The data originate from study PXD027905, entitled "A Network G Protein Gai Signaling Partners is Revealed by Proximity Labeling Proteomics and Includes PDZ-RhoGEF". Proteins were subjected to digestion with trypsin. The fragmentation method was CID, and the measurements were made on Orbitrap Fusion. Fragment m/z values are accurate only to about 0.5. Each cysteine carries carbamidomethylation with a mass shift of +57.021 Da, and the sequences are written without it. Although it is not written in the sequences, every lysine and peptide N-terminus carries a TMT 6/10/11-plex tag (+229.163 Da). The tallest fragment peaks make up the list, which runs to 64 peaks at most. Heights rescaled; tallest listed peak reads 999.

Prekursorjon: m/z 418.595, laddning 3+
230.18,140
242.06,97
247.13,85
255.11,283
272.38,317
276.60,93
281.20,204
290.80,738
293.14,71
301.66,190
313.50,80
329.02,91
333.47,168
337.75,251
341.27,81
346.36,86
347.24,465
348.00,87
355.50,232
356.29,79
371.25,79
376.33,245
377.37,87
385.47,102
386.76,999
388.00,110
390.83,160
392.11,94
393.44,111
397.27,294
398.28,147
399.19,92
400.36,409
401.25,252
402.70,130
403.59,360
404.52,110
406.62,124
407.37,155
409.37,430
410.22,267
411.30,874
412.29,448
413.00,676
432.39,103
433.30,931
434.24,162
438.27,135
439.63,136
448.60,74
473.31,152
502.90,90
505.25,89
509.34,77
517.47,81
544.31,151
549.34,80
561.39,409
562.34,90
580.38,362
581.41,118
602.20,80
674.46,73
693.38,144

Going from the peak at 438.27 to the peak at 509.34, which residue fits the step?
The gap equals 71.07 and corresponds to alanine (A), which has a residue mass of 71.04.

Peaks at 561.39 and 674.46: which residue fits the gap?
The spacing comes out at 113.07. That corresponds to leucine or isoleucine (L/I), residue mass 113.08.

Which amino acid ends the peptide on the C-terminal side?
Lysine, K.

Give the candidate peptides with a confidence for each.
AHAALQGK (0.99)

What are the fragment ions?
290.80 = b4++ | 337.75 = y4++ | 347.24 = b5++ | 376.33 = y1+ | 377.37 = y1+ iso1 | 411.30 = b6++ | 413.00 = prec-H2O+++ | 433.30 = y2+ | 434.24 = y2+ iso1 | 438.27 = b2+ | 509.34 = b3+ | 561.39 = y3+ | 562.34 = y3+ iso1 | 580.38 = b4+ | 581.41 = b4+ iso1 | 674.46 = y4+ | 693.38 = b5+

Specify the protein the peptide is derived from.
Centrosome-associated protein CEP250 (CEP250, Q9BV73), residues 1973 to 1980.

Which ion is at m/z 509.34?
Ion b3+ is the peak at m/z 509.34: the first 3 residues (AHA), charge 1+.

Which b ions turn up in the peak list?
b2, b3, b4, b5 and b6.